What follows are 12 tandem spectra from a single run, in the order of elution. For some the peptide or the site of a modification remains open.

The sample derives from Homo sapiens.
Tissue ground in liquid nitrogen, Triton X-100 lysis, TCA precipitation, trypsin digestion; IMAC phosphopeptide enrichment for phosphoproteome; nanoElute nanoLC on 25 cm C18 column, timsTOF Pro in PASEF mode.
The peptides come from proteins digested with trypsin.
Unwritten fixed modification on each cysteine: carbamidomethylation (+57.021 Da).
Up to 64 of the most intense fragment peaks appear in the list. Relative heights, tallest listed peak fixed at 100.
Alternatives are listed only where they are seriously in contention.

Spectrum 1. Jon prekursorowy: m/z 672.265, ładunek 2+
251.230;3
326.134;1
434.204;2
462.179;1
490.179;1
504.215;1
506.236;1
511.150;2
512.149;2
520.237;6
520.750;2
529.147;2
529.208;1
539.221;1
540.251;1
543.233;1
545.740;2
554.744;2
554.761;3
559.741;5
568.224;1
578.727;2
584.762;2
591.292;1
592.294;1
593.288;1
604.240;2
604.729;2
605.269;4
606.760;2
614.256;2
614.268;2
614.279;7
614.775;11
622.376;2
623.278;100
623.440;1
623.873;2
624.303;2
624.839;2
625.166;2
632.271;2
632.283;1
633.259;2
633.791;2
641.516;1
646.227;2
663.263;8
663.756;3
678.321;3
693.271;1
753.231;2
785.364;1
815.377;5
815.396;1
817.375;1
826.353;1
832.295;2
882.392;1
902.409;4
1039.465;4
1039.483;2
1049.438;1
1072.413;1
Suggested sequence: HS(ph)HSHSPMSTR (prob. 99%)
Monoisotopic mass: 1342.5238 Da | Residues the ladder does not order: H1-S2, P7-R11
Assigned peaks:
623.28: prec-H3PO4^2+
663.26: prec-H2O^2+
520.24: y9^2+
815.38: y7
1039.47: y9
902.41: y8
678.32: y6
663.76: prec-NH3^2+
753.23: b6
554.74: y10-H3PO4^2+
529.15: b4
591.29: y5

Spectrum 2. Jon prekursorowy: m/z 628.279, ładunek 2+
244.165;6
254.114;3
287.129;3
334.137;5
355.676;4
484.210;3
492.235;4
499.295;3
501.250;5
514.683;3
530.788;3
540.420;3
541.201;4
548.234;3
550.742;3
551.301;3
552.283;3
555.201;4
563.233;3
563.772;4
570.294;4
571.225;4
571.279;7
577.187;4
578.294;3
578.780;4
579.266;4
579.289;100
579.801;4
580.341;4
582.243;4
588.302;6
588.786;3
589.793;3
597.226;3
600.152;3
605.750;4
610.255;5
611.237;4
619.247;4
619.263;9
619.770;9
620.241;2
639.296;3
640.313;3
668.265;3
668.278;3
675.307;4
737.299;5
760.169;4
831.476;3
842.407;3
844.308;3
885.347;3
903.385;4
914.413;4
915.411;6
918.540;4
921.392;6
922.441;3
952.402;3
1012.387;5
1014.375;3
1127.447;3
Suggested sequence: RS(ph)LSGSSPCPK (prob. 40%) or RSLS(ph)GSSPCPK (prob. 35%) or RSLSGSS(ph)PCPK (prob. 10%) or none of these (prob. 15%)
Assigned peaks under the best match:
579.29: prec-H3PO4^2+
619.77: prec-NH3^2+
619.26: prec-H2O^2+
244.17: y2
915.41: y9-NH3
1012.39: b9
501.25: y4
737.30: b7-H2O
914.41: b9-H3PO4
675.31: y6
570.29: b6-H3PO4
563.23: b5-H2O
668.28: b6

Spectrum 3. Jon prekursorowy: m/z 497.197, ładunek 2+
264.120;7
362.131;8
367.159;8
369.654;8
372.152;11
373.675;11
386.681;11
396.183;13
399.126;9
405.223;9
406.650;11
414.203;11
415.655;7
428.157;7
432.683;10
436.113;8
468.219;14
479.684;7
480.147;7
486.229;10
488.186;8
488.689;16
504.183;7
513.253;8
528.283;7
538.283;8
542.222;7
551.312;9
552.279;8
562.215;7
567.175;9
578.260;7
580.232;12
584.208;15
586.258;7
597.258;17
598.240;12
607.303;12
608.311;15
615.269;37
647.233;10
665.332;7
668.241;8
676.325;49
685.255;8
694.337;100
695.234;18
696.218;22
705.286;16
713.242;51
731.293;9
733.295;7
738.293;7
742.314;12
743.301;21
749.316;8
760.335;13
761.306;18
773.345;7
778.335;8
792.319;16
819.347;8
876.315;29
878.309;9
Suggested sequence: SNSS(ph)KEYV (prob. 95%)
Monoisotopic mass: 992.3852 Da | Residues the ladder does not order: S1-N2, E6-Y7
Assigned peaks:
694.34: y6-H3PO4
615.27: b6-H3PO4
876.32: b7
696.22: b6-NH3
695.23: b6-H2O
705.29: y5
792.32: y6
488.69: prec-NH3^2+
584.21: b5
607.30: y5-H3PO4
486.23: b5-H3PO4
778.34: b7-H3PO4
538.28: y4

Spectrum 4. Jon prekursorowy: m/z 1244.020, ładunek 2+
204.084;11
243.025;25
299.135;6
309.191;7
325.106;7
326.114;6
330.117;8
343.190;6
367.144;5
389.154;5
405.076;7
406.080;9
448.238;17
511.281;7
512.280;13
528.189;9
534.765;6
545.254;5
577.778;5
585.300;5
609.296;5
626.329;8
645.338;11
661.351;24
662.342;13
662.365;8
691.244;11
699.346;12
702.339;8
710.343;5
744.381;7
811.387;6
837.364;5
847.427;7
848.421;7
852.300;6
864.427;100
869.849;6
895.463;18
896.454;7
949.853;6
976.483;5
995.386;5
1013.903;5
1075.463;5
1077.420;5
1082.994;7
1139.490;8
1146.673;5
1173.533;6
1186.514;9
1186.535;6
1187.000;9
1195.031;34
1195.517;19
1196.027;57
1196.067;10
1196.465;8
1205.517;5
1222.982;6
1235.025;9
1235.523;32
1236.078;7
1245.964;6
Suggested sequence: RPTETNPVTSNS(ph)DEECNETVK (prob. 20%) or RPTETNPVTS(ph)NSDEECNETVK (prob. 20%) or RPTETNPVT(ph)SNSDEECNETVK (prob. 15%) or RPTETNPVTSNSDEECNET(ph)VK (prob. 5%) or none of these (prob. 40%)
Assigned peaks under the best match:
1195.03: prec-H3PO4^2+
1235.52: prec-NH3^2+
895.46: b8
699.35: b6
1235.03: prec-H2O^2+
585.30: b5

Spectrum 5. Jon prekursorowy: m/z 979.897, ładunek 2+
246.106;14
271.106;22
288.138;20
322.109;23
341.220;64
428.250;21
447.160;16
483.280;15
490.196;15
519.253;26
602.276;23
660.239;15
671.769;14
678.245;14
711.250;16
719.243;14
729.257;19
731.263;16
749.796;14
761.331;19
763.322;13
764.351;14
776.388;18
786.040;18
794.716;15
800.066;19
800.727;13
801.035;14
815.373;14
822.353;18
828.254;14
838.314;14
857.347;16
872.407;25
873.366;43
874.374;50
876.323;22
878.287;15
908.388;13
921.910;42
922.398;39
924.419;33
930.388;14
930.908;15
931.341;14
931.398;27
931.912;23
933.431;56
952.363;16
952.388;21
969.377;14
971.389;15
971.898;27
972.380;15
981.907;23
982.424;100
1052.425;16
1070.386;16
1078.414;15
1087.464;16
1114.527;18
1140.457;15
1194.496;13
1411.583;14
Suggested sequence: SASSDT(ph)SEELNSQDSPPK (prob. 25%) or S(ph)ASSDTSEELNSQDSPPK (prob. 20%) or SASSDTS(ph)EELNSQDSPPK (prob. 20%) or SASS(ph)DTSEELNSQDSPPK (prob. 10%) or none of these (prob. 25%)
Assigned peaks under the best match:
341.22: y3
971.90: prec-NH3^2+ isotope
872.41: y8
876.32: b9-H3PO4
428.25: y4
1114.53: y10
857.35: y15^2+
971.39: prec-NH3^2+
930.91: prec-H3PO4^2+
246.11: b3

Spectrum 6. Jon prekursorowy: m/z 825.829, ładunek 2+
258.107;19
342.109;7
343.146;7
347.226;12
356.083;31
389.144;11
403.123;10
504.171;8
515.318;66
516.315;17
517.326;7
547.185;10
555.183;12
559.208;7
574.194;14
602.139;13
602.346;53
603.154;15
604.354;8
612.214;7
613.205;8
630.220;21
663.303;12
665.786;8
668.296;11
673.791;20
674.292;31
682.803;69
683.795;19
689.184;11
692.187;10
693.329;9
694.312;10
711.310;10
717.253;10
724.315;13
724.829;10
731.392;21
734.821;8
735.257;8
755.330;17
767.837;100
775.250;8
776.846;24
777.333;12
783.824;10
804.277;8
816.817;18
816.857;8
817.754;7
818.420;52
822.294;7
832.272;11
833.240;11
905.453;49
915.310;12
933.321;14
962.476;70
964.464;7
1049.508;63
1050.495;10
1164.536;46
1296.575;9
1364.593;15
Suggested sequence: STS(ph)MDSGSSESPASLK (prob. 95%)
Monoisotopic mass: 1649.6492 Da | Residues the ladder does not order: S1-S3, P12-A13, S14-K16
Assigned peaks:
962.48: y10
682.80: y14-H3PO4^2+
515.32: y5
1049.51: y11
602.35: y6
818.42: y8
905.45: y9
1164.54: y12
356.08: b3
776.85: prec-H3PO4^2+
731.39: y7
258.11: b3-H3PO4
816.82: prec-H2O^2+
1364.59: y14-H3PO4
347.23: y3
833.24: b8
389.14: b4-H3PO4
689.18: b6
735.26: b8-H3PO4
504.17: b5-H3PO4
822.29: b9-H3PO4

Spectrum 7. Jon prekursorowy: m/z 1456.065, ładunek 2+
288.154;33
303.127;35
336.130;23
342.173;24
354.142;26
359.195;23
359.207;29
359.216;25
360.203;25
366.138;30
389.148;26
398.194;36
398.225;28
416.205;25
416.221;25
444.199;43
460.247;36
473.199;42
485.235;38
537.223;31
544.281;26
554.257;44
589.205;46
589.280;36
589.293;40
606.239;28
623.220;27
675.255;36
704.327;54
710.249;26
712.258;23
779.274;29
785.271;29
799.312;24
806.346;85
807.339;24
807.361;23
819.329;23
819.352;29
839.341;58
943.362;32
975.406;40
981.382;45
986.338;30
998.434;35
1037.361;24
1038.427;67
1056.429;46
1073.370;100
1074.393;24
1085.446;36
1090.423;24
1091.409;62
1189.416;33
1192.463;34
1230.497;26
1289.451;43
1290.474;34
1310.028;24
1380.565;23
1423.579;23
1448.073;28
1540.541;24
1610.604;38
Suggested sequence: SISQSSTDSYSSAASYTDSS(ph)DDETSPR (prob. 80%) or SISQSSTDSYSSAASYTDS(ph)SDDETSPR (prob. 20%)
Assigned peaks under the best match:
1073.37: y9
806.35: b8
1038.43: b10-H2O
704.33: y6
1056.43: b10
1289.45: y11
975.41: y9-H3PO4
589.29: y5
1610.60: y14
485.24: b5-H2O
460.25: y4
303.13: internal SQS
288.15: b3
986.34: y8
819.35: y7
359.21: y3
1230.50: b12
416.22: b4
1090.42: y10-H3PO4
342.17: y3-NH3

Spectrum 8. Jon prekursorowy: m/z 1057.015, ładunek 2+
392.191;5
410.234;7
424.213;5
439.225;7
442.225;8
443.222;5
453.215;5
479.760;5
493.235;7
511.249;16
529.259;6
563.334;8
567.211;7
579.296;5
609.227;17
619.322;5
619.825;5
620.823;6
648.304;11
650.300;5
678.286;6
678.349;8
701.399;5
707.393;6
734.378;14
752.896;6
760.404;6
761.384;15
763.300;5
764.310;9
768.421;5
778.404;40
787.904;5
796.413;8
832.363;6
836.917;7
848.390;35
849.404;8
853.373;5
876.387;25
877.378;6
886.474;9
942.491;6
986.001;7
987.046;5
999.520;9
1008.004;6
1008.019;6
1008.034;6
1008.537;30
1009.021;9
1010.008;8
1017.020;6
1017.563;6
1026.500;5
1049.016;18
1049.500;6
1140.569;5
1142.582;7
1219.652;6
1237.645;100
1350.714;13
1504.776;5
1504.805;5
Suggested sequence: TPKDS(ph)PGIPPSANAHQLFR (prob. 80%) or T(ph)PKDSPGIPPSANAHQLFR (prob. 10%)
Assigned peaks under the best match:
1237.65: y11
778.40: b8-H3PO4
848.39: a8
876.39: b8
609.23: b5
511.25: b5-H3PO4
1350.71: y12
442.23: b4
563.33: y4
752.90: y14^2+
1219.65: y11-H2O
1008.03: prec-H3PO4^2+
1140.57: y10
1504.81: y14
619.83: y11^2+ isotope
424.21: b4-H2O
763.30: b7
619.32: y11^2+
1026.50: y9-NH3

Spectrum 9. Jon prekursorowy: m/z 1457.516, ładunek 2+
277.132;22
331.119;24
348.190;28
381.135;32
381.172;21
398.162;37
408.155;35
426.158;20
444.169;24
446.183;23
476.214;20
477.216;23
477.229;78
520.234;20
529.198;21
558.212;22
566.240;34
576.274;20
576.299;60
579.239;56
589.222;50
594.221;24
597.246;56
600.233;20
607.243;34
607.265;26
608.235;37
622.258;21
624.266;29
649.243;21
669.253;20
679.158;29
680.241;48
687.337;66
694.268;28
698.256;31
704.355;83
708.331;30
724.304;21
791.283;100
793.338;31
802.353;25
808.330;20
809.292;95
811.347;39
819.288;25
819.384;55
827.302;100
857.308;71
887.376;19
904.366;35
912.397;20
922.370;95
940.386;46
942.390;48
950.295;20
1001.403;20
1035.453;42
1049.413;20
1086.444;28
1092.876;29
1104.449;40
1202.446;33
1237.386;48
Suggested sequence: ESTGSYSDLYPDS(ph)DDS(ph)SEDQVENSK (prob. 85%) or none of these (prob. 15%)
Monoisotopic mass: 2913.0274 Da | Residues the ladder does not order: E1-D8, Y10-D15, S17-E18, N23-K25
Assigned peaks:
827.30: b8
809.29: b8-H2O
922.37: b9-H2O
704.36: y6
477.23: y4
857.31: y15-H3PO4^2+
576.30: y5
819.38: y7
940.39: b9
1035.45: y9
1202.45: y10
1092.88: y18-H2O^2+
348.19: y3
694.27: b7-H2O
802.35: y7-NH3
444.17: b5-H2O
912.40: a9

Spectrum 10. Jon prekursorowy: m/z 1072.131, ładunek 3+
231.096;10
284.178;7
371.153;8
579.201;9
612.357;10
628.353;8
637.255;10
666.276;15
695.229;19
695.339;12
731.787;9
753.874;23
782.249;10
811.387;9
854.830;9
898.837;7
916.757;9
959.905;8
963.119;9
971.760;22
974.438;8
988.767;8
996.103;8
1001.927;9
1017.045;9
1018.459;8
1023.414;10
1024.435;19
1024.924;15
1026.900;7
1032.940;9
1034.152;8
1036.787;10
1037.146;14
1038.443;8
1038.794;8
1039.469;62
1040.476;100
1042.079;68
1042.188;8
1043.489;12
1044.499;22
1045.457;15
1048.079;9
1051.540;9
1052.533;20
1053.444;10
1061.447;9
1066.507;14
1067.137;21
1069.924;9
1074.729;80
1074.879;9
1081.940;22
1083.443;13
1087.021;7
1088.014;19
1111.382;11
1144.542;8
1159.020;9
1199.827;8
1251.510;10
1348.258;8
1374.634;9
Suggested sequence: TEAS(ph)PESM(ox)LSPSHGSNPIEDPLEAETQHK (prob. 75%) or T(ph)EASPESM(ox)LSPSHGSNPIEDPLEAETQHK (prob. 10%) or none of these (prob. 15%)
Assigned peaks under the best match:
1039.47: prec-H3PO4^3+
753.87: y13^2+
1081.94: b20^2+
971.76: y26^3+
1052.53: y9
695.23: b6
1024.44: b19^2+
1043.49: y19^2+
695.34: y6-H2O
1111.38: b10-H2O
231.10: b2
1251.51: b23^2+
782.25: b7
1032.94: b20-H3PO4^2+
854.83: b16^2+
959.91: b18^2+
371.15: b4-H3PO4
1087.02: y20^2+

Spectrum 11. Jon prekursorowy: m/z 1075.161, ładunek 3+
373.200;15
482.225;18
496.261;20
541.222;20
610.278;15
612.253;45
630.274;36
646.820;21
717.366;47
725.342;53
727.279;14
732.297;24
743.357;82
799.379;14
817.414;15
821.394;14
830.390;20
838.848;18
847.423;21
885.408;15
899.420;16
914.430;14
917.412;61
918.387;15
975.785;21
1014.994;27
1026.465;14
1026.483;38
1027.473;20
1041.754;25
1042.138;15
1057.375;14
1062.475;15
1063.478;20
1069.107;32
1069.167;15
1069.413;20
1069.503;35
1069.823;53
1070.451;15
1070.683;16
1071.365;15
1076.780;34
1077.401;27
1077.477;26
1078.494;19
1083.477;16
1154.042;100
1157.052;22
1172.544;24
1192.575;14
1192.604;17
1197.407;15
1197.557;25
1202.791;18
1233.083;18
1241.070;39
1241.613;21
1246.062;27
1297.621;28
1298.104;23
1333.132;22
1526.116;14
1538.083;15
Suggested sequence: EGLSGDALSSPSAPEPVVGTPDDKLDADY(ph)IK (prob. 50%) or EGLSGDALSSPSAPEPVVGT(ph)PDDKLDADYIK (prob. 10%) or none of these (prob. 40%)
Assigned peaks under the best match:
1154.04: b24^2+
743.36: b8
917.41: b10
725.34: b8-H2O
1241.07: y23^2+
1026.48: y18^2+
630.27: b7
1069.50: prec-NH3^3+
1297.62: y24^2+
1197.56: y22^2+
1172.54: b13
1333.13: y25^2+
830.39: b9
541.22: b6-H2O
482.23: internal PSAPE
1069.17: prec-H2O^3+

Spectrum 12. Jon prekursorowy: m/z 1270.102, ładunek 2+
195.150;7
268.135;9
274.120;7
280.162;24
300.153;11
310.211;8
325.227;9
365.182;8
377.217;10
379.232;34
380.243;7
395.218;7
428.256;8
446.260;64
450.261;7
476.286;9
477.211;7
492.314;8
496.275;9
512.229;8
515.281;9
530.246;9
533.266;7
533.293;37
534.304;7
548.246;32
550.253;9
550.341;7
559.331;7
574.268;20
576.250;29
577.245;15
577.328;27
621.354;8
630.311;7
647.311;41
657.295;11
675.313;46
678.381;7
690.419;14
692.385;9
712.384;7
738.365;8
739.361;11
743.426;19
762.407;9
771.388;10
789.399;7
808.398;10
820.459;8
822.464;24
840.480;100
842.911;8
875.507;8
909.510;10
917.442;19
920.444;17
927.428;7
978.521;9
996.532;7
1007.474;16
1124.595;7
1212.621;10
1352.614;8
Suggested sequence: T(ph)PSPLVLEGTIEQSS(ph)PPLSPTTK (prob. 55%) or TPS(ph)PLVLEGTIEQSS(ph)PPLSPTTK (prob. 40%)
Assigned peaks under the best match:
840.48: y8
446.26: y4
675.31: b6
533.29: y5
548.25: a5
576.25: b5
577.33: b6-H3PO4
822.46: y8-H2O
743.43: y7
917.44: b8
1007.47: y9
690.42: b7-H3PO4
300.15: internal LEG
657.30: b6-H2O
909.51: y9-H3PO4
496.28: internal PLSPT
515.28: y5-H2O
310.21: internal PLV
428.26: y4-H2O
365.18: b4-H3PO4
996.53: y10-H3PO4
1124.60: y11-H3PO4